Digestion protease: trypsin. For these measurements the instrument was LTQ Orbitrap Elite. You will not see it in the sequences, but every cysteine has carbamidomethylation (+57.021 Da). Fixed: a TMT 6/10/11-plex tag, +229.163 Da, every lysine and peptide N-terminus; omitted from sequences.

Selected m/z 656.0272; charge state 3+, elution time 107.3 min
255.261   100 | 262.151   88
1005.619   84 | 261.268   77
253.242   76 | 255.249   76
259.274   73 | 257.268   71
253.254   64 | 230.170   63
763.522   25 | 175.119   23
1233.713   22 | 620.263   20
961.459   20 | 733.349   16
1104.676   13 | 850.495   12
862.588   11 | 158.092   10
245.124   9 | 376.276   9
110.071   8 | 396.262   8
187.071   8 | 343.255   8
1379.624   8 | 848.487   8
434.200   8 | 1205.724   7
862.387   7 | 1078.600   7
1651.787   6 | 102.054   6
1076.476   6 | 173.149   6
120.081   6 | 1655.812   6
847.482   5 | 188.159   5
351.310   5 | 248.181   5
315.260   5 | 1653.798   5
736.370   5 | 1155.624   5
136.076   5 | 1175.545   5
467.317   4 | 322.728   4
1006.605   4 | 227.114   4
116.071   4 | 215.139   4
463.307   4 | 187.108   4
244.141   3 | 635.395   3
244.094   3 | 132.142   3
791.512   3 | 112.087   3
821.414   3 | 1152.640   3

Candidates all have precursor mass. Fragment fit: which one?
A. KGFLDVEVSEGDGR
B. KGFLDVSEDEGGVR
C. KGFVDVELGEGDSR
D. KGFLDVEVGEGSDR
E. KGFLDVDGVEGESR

C = KGFVDVELGEGDSR. How many b and y ions match? 7 for A, 7 for B, 16 for C, 8 for D and 9 for E.

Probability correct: 0.99
Ions assigned: 175.12 -> y1 | 262.15 -> y2 | 434.20 -> y4 | 620.26 -> y6 | 733.35 -> y7 | 862.39 -> y8 | 961.46 -> y9 | 1076.48 -> y10 | 1175.55 -> y11 | 1379.62 -> y13 | 322.73 -> b2(2+) | 791.51 -> b3 | 396.26 -> b3(2+) | 1005.62 -> b5 | 1104.68 -> b6 | 1233.71 -> b7 | 158.09 -> y1-NH3 | 244.14 -> y2-H2O | 245.12 -> y2-NH3 | 763.52 -> a3 | 1205.72 -> a7 | 244.09 -> internal GEG | 102.05 -> immonium E | 112.09 -> immonium R-NH3 | 120.08 -> immonium F | 230.17 -> cleaved tag